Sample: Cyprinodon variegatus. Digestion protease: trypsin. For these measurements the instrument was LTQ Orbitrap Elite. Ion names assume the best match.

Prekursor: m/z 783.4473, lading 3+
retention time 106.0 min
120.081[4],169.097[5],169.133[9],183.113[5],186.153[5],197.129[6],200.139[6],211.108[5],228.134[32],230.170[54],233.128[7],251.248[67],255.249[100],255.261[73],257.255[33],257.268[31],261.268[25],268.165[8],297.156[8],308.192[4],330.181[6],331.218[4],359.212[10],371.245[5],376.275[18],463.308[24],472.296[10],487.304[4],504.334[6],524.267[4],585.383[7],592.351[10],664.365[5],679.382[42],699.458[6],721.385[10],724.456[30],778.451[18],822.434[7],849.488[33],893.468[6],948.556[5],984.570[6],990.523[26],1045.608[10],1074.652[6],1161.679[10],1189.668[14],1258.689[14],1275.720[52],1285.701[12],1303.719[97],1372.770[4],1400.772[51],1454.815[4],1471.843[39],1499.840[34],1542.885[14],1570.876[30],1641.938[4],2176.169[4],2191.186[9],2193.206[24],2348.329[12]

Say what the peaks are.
{"376.275": "y(1)", "463.308": "y(2)", "592.351": "y(3)", "679.382": "y(4)", "778.451": "y(5)", "849.488": "y(6)", "948.556": "y(7)", "1045.608": "y(8)", "359.212": "b(1)", "472.296": "b(2)", "585.383": "b(3)", "371.245": "b(4)++", "1189.668": "b(8)", "1303.719": "b(9)", "1400.772": "b(10)", "1499.840": "b(11)", "1570.876": "b(12)", "724.456": "b(4)-NH3", "984.570": "b(6)-NH3", "1285.701": "b(9)-H2O", "331.218": "a(1)", "1161.679": "a(8)", "1275.720": "a(9)", "1372.770": "a(10)", "1471.843": "a(11)", "1542.885": "a(12)", "2348.329": "parent", "268.165": "internal-PVA", "230.170": "tag ion"}

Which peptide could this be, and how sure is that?
[+229.1629]-ELLRPYTSNPVAVSESK[+229.1629]
How sure: 0.99
Other possibilities: none